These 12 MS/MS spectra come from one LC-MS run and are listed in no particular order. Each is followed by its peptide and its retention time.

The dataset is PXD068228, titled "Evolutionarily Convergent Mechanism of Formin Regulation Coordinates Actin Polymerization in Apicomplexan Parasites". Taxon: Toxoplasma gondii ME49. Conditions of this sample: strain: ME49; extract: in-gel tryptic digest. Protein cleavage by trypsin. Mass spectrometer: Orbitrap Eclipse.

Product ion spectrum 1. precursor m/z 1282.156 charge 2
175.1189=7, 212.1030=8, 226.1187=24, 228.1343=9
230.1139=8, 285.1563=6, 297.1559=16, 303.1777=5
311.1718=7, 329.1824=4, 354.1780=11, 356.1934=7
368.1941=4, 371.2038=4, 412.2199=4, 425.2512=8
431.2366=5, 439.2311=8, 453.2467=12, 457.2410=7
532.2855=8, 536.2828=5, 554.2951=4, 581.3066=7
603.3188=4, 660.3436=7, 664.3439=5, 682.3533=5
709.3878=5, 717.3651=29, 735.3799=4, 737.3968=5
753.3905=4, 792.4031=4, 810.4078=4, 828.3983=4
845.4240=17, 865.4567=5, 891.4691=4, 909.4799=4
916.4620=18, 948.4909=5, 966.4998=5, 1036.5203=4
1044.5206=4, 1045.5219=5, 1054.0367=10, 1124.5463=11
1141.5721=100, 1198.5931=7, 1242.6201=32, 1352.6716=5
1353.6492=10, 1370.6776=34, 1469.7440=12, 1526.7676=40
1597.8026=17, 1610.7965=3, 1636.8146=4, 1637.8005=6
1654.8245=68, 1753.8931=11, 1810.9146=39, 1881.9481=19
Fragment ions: y1 = 175.1189, y2 = 303.1777, y3 = 431.2366, y4 = 532.2855, y5 = 603.3188, y6 = 660.3436, y7 = 717.3651, y8 = 845.4240, y9 = 916.4620, y10 = 1044.5206, y11 = 1141.5721, y12 = 1242.6201, y13 = 1370.6776, y14 = 1469.7440, y14++ = 735.3799, y15 = 1526.7676, y16 = 1597.8026, y17 = 1654.8245, y18 = 1753.8931, y19 = 1810.9146, y20 = 1881.9481, y22++ = 1054.0367, b3 = 228.1343, b4 = 356.1934, b5 = 457.2410, b6 = 554.2951, b7 = 682.3533, b8 = 753.3905, b9 = 810.4078, b10 = 909.4799, b11 = 966.4998, y8-NH3 = 828.3983, y11-NH3 = 1124.5463, y13-H2O = 1352.6716, y13-NH3 = 1353.6492, y17-H2O = 1636.8146, y17-NH3 = 1637.8005, y22-NH3++ = 1045.5219, b5-H2O = 439.2311, b6-H2O = 536.2828, b7-H2O = 664.3439, b9-H2O = 792.4031, b10-H2O = 891.4691, b11-H2O = 948.4909, int(QT-H2O) = 212.1030, int(PQ) = 226.1187, int(QT) = 230.1139, int(GVQ) = 285.1563, int(PQA) = 297.1559, int(VQT-H2O) = 311.1718, int(VQT) = 329.1824, int(PQAG) = 354.1780, int(PQAGV) = 453.2467
Likeliest peptide: AGVQTPQAGVGAGVQTPQAQGGATQQR
Est. probability: 0.99
Elution time: 44.8 minutes

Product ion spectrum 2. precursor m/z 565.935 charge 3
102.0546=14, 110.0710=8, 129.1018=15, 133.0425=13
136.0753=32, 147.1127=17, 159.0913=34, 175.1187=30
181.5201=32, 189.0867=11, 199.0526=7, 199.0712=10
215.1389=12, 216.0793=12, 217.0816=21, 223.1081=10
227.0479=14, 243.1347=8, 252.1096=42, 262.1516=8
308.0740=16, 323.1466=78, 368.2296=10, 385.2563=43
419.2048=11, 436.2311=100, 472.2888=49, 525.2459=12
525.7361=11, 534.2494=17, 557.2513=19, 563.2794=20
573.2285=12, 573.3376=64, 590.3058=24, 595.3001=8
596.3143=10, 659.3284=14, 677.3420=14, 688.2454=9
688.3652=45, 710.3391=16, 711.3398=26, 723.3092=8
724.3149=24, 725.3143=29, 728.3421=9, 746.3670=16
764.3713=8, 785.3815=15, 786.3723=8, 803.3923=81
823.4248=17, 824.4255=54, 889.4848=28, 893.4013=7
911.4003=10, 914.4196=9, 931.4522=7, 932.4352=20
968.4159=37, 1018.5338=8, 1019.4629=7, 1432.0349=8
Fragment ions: y1 = 175.1187, y3 = 385.2563, y4 = 472.2888, y5 = 573.3376, y6 = 688.3652, y7 = 803.3923, y8 = 932.4352, y9 = 1019.4629, b2 = 252.1096, b3 = 323.1466, b4 = 436.2311, b6 = 590.3058, b7 = 677.3420, b8 = 764.3713, y3-NH3 = 368.2296, y7-H2O = 785.3815, y7-NH3 = 786.3723, y8-H2O = 914.4196, b4-NH3 = 419.2048, b7-H2O = 659.3284, b8-H2O = 746.3670, int(TS) = 189.0867, int(SE-H2O) = 199.0712, int(SE) = 217.0816, imm E = 102.0546, imm H = 110.0710
Likeliest peptide: NHALPGSSEDDTSPIR
Est. probability: 0.99
Elution time: 30.6 minutes

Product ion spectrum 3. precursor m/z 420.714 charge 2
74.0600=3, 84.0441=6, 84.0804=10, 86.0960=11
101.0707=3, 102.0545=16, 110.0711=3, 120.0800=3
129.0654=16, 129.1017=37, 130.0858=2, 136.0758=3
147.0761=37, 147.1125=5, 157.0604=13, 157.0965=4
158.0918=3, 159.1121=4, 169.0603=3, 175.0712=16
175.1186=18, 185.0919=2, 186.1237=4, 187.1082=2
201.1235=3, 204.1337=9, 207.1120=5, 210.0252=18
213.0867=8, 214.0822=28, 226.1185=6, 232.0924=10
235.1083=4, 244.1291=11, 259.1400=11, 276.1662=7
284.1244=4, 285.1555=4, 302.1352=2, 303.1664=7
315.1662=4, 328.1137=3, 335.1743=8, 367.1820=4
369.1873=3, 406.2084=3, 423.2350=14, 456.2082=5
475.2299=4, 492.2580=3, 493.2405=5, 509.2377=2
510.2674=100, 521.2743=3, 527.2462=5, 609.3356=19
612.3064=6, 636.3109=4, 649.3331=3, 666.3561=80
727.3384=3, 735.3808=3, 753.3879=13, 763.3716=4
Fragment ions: y1 = 175.1186, y2 = 276.1662, y3 = 423.2350, y4 = 510.2674, y5 = 609.3356, y6 = 666.3561, y7 = 753.3879, b2 = 175.0712, b3 = 232.0924, y1-NH3 = 158.0918, y2-NH3 = 259.1400, y3-NH3 = 406.2084, y4-H2O = 492.2580, y4-NH3 = 493.2405, y6-NH3 = 649.3331, y7-H2O = 735.3808, b2-H2O = 157.0604, b3-H2O = 214.0822, a2 = 147.0761, int(GV-CO) = 129.1017, int(GV) = 157.0965, int(VS-CO) = 159.1121, int(VS) = 187.1082, int(SF-CO) = 207.1120, int(SGV-H2O) = 226.1185, int(SF) = 235.1083, int(SGV) = 244.1291, imm T = 74.0600, imm F = 120.0800
Likeliest peptide: SSGVSFTR
Est. probability: 0.99
Elution time: 18.6 minutes

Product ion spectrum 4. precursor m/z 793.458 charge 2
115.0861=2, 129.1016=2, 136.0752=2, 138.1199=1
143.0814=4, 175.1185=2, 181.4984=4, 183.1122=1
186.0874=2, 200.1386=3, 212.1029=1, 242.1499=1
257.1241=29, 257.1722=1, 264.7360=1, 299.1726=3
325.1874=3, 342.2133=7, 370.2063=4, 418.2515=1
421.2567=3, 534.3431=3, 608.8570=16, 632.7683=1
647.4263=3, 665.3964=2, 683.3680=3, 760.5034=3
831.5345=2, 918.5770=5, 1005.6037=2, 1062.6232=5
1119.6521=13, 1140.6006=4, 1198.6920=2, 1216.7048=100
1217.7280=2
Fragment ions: y1 = 175.1185, y3 = 421.2567, y4 = 534.3431, y5 = 647.4263, y6 = 760.5034, y7 = 831.5345, y8 = 918.5770, y9 = 1005.6037, y10 = 1062.6232, y11 = 1119.6521, y12 = 1216.7048, y12++ = 608.8570, y13++ = 665.3964, b2 = 143.0814, b3 = 257.1241, b4 = 370.2063, y12-H2O = 1198.6920, a2 = 115.0861, a4 = 342.2133, int(AN) = 186.0874, int(PGG) = 212.1029, int(ANL) = 299.1726, int(NLP) = 325.1874
Likeliest peptide: AANLPGGSSALIIFVR
Est. probability: 0.99
Elution time: 91.8 minutes

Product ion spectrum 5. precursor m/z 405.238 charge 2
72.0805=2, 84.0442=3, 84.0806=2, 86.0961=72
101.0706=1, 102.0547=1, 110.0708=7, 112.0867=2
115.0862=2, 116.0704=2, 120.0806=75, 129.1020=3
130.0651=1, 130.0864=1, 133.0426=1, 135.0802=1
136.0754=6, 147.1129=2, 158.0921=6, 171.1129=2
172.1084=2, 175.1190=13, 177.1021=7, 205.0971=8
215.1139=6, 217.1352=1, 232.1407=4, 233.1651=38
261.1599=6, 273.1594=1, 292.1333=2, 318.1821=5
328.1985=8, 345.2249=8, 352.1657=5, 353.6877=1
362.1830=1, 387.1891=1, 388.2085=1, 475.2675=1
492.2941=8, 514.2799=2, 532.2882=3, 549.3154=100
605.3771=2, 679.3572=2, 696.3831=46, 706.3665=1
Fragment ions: y1 = 175.1190, y2 = 232.1407, y3 = 345.2249, y4 = 492.2941, y5 = 549.3154, y6 = 696.3831, b2 = 261.1599, b3 = 318.1821, y1-NH3 = 158.0921, y2-NH3 = 215.1139, y3-NH3 = 328.1985, y4-NH3 = 475.2675, y5-NH3 = 532.2882, y6-NH3 = 679.3572, a2 = 233.1651, int(LG) = 171.1129, int(FG-CO) = 177.1021, int(FG) = 205.0971, int(FGF) = 352.1657, imm L/I = 86.0961, imm R-NH3 = 112.0867, imm F = 120.0806
Likeliest peptide: LFGFLGR
Est. probability: 0.99
Elution time: 80.0 minutes

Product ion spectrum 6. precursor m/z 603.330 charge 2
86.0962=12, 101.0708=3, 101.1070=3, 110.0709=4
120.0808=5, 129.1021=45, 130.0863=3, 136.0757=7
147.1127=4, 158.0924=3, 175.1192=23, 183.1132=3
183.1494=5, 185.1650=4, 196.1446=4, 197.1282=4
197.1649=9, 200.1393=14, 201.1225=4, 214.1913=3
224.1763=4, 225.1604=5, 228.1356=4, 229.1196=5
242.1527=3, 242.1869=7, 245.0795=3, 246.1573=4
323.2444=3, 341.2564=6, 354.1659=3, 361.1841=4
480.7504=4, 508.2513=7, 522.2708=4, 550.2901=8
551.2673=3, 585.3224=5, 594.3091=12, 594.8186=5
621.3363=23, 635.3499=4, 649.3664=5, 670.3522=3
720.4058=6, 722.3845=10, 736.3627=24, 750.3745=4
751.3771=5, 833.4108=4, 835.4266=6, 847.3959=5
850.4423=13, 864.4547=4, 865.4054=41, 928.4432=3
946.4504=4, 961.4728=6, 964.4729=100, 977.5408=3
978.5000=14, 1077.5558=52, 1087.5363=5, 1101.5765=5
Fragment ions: y1 = 175.1192, y3 = 361.1841, y4 = 508.2513, y5 = 621.3363, y6 = 736.3627, y7 = 865.4054, y8 = 964.4729, y9 = 1077.5558, b2 = 242.1869, b3 = 341.2564, b5 = 585.3224, y1-NH3 = 158.0924, y7-H2O = 847.3959, b2-H2O = 224.1763, b2-NH3 = 225.1604, b3-H2O = 323.2444, a1 = 101.1070, a2 = 214.1913, parent-NH3++ = 594.8186, int(VE-CO) = 201.1225, int(VE) = 229.1196, imm L/I = 86.0962, imm F = 120.0808
Likeliest peptide: KLVEDLFADR
Est. probability: 0.99
Elution time: 57.8 minutes

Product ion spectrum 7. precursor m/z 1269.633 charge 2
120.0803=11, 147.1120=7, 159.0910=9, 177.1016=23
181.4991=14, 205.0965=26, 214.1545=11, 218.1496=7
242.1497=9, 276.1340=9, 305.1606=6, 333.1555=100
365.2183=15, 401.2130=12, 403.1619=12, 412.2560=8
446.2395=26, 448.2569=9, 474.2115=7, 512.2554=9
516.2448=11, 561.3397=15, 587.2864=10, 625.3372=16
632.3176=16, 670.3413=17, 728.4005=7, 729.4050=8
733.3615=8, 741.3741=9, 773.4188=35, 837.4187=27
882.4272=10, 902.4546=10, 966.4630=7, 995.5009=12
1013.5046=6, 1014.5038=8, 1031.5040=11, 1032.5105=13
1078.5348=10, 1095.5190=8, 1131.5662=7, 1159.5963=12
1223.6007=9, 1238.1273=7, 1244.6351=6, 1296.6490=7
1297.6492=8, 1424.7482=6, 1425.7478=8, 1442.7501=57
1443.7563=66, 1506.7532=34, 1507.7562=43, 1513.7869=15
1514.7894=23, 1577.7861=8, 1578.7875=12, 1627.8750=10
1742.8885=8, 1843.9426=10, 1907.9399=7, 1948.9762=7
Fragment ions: y1 = 147.1120, y2 = 218.1496, y3 = 365.2183, y4 = 512.2554, y5 = 625.3372, y7 = 837.4187, y8 = 966.4630, y10 = 1223.6007, y13 = 1506.7532, y14 = 1577.7861, b2 = 205.0965, b3 = 333.1555, b4 = 446.2395, b5 = 632.3176, b6 = 733.3615, b9 = 1032.5105, b13 = 1443.7563, y4-CH4SO = 448.2569, y5-CH4SO = 561.3397, y7-CH4SO = 773.4188, y9-CH4SO = 1031.5040, y10-CH4SO = 1159.5963, y13-CH4SO = 1442.7501, y14-CH4SO = 1513.7869, b9-H2O = 1014.5038, b12-H2O = 1297.6492, b13-H2O = 1425.7478, b19-H2O++ = 1078.5348, a2 = 177.1016, a3 = 305.1606, int(QI-CO) = 214.1545, int(QI) = 242.1497, int(FQ) = 276.1340, int(WTD) = 403.1619, int(PSVK) = 412.2560, int(IWTD) = 516.2448, int(PSVKEE) = 670.3413, imm F = 120.0803, imm W = 159.0910, y13 isotope = 1507.7562, y14-CH4SO isotope = 1514.7894, y14 isotope = 1578.7875
Likeliest peptide: GFQIWTDLAPSVKEEPDLM[Oxidation]FAK
Est. probability: 0.99
Elution time: 97.6 minutes

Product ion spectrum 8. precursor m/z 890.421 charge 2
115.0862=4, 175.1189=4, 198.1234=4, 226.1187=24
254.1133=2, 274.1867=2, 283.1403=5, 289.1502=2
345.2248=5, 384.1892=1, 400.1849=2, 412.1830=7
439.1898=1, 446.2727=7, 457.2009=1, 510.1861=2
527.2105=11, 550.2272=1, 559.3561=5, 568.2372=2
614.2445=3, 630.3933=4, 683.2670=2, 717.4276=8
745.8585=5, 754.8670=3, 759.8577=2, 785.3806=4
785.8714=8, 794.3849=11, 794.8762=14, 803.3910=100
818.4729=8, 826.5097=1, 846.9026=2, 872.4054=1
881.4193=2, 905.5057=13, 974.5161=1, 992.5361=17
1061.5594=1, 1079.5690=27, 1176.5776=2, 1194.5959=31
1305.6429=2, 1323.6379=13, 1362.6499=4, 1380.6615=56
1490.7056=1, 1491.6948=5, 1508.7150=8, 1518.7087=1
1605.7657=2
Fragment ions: y1 = 175.1189, y2 = 274.1867, y3 = 345.2248, y4 = 446.2727, y5 = 559.3561, y6 = 630.3933, y7 = 717.4276, y8 = 818.4729, y9 = 905.5057, y10 = 992.5361, y11 = 1079.5690, y12 = 1194.5959, y13 = 1323.6379, y14 = 1380.6615, y15 = 1508.7150, y15++ = 754.8670, y16 = 1605.7657, y16++ = 803.3910, y17++ = 846.9026, b4 = 400.1849, b5 = 457.2009, y11-H2O = 1061.5594, y12-H2O = 1176.5776, y14-H2O = 1362.6499, y15-H2O = 1490.7056, y15-NH3 = 1491.6948, y15-H2O++ = 745.8585, y16-H2O++ = 794.3849, y16-NH3++ = 794.8762, b3-H2O = 254.1133, b5-H2O = 439.1898, b6-H2O = 568.2372, b7-H2O = 683.2670, parent-H2O++ = 881.4193, int(PQ-CO) = 198.1234, int(PQ) = 226.1187, int(PQG) = 283.1403, int(PQGE) = 412.1830, int(PQGED) = 527.2105, int(PQGEDS) = 614.2445
Likeliest peptide: SSPQGEDSSSTSALTAVR
Est. probability: 0.99
Elution time: 37.1 minutes

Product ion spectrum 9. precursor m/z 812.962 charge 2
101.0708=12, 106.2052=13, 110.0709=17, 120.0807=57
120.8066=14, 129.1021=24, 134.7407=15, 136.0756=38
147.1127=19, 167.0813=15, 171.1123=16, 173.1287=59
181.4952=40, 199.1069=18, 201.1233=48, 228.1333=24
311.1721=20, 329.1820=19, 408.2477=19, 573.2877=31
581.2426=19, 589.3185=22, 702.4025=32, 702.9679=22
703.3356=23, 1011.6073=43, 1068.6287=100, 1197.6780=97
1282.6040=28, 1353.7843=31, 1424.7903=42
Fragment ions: y1 = 147.1127, y5 = 589.3185, y6 = 702.4025, y9 = 1011.6073, y10 = 1068.6287, y11 = 1197.6780, y14 = 1424.7903, b2 = 201.1233, b4 = 329.1820, y1-H2O = 129.1021, b4-H2O = 311.1721, a2 = 173.1287, int(VA) = 171.1123, int(VAG) = 228.1333
Likeliest peptide: TVAGVEGPLVILDDVK
Est. probability: 0.99
Elution time: 97.1 minutes

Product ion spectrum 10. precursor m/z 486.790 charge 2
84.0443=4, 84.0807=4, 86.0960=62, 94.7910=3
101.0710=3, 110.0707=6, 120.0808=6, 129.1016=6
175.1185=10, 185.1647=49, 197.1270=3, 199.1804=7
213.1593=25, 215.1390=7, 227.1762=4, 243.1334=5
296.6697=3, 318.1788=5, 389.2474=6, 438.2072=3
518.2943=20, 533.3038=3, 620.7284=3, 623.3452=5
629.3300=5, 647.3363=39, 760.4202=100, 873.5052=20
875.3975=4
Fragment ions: y1 = 175.1185, y3 = 389.2474, y4 = 518.2943, y5 = 647.3363, y6 = 760.4202, y7 = 873.5052, b2 = 213.1593, y5-H2O = 629.3300, a2 = 185.1647, int(LT-H2O) = 197.1270, int(LL-CO) = 199.1804, int(LT) = 215.1390, int(LL) = 227.1762, int(LE) = 243.1334, imm E-H2O = 84.0443, imm L/I = 86.0960
Likeliest peptide: VLLEELTR
Est. probability: 0.99
Elution time: 62.1 minutes

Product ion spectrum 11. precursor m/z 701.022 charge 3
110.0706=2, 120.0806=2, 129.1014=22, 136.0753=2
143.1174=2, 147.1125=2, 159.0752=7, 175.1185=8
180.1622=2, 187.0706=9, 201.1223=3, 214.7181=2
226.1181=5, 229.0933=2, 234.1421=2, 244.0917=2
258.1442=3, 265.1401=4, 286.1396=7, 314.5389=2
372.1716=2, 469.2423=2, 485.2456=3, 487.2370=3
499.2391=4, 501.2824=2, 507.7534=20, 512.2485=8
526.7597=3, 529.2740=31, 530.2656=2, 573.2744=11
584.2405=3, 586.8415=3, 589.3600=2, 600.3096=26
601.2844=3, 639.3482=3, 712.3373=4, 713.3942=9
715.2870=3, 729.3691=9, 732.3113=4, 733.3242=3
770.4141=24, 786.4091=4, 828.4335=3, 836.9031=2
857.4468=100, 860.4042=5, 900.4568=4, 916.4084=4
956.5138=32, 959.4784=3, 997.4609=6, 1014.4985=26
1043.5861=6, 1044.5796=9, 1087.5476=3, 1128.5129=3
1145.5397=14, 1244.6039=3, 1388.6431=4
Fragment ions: y1 = 175.1185, y4 = 529.2740, y4++ = 265.1401, y5 = 600.3096, y6 = 713.3942, y7 = 770.4141, y8 = 857.4468, y9 = 956.5138, y10 = 1087.5476, b2 = 187.0706, b3 = 286.1396, b6 = 639.3482, b7 = 786.4091, b8 = 900.4568, b9 = 1014.4985, b9++ = 507.7534, b10 = 1145.5397, b10++ = 573.2744, b11 = 1244.6039, y4-NH3 = 512.2485, b9-NH3++ = 499.2391, b10-NH3 = 1128.5129, a2 = 159.0752, a3 = 258.1442, int(PQ) = 226.1181, int(NN) = 229.0933, int(KPQF) = 501.2824, int(PQFNNM) = 732.3113, imm F = 120.0806
Likeliest peptide: DAVKPQFNNMVSGIAPQER
Est. probability: 0.99
Elution time: 66.9 minutes

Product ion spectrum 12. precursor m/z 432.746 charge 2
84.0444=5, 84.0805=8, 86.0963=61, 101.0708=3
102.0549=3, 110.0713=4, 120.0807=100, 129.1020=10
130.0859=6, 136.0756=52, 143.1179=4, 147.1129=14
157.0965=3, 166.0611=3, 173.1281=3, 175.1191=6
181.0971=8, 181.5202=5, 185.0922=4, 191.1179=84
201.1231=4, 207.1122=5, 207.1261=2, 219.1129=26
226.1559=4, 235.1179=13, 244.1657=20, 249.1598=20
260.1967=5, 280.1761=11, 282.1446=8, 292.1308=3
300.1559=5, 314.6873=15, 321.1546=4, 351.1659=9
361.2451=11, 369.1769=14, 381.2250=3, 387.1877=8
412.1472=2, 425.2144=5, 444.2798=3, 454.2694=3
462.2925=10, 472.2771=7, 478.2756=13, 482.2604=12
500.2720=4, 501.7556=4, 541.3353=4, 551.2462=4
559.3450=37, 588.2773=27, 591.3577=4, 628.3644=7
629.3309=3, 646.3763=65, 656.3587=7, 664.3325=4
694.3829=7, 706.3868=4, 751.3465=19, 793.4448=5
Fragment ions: y1 = 147.1129, y2 = 260.1967, y3 = 361.2451, y4 = 462.2925, y5 = 559.3450, y5++ = 280.1761, y6 = 646.3763, y7 = 793.4448, b2 = 219.1129, y1-H2O = 129.1020, y1-NH3 = 130.0859, y4-H2O = 444.2798, y5-H2O = 541.3353, y6-H2O = 628.3644, y6-H2O++ = 314.6873, a2 = 191.1179, int(SP-CO) = 157.0965, int(SP) = 185.0922, int(PTT-H2O) = 282.1446, int(PTT) = 300.1559, int(SPTT) = 387.1877, imm K-NH3 = 84.0805, imm L/I = 86.0963, imm F = 120.0807
Likeliest peptide: AFSPTTIK
Est. probability: 0.99
Elution time: 30.2 minutes